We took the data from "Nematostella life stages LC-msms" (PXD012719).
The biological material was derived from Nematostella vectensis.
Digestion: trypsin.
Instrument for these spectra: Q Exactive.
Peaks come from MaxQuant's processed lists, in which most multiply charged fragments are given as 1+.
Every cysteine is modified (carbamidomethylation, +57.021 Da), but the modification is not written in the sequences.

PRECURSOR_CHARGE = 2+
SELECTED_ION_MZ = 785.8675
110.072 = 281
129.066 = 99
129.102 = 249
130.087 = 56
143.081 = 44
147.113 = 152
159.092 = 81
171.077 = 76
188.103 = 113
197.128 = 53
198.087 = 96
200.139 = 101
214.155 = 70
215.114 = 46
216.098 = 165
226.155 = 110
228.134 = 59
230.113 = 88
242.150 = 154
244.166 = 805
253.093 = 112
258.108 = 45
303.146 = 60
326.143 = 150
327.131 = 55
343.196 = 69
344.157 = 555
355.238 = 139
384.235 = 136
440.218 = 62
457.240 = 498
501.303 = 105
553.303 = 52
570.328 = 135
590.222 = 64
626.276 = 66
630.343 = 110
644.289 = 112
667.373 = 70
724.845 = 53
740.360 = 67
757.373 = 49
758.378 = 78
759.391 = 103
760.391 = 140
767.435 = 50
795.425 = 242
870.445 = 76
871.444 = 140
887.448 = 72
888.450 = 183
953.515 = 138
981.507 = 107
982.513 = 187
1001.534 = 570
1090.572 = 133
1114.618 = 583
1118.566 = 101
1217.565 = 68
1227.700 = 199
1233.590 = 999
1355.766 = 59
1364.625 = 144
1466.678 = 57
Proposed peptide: NIRPWQWHDMTS, 99%
Chemical formula: C70H99N21O19S | Calculated mass: 1569.7147 Da | Precursor error: +3.7 ppm | Share of listed intensity explained: 27% | Bonds covered: 8 of 11 | Peptide ends: one end was not made by the enzyme
Annotated peaks: 110.072 (imm H), 159.092 (imm W), 200.139 (a(2)), 228.134 (b(2)), 384.235 (b(3)), 590.222 (y(5)), 667.373 (b(5)), 767.435 (a(6)), 795.425 (b(6)), 953.515 (a(7)), 981.507 (b(7)), 1090.572 (a(8)), 1118.566 (b(8)), 1233.590 (b(9)), 1364.625 (b(10))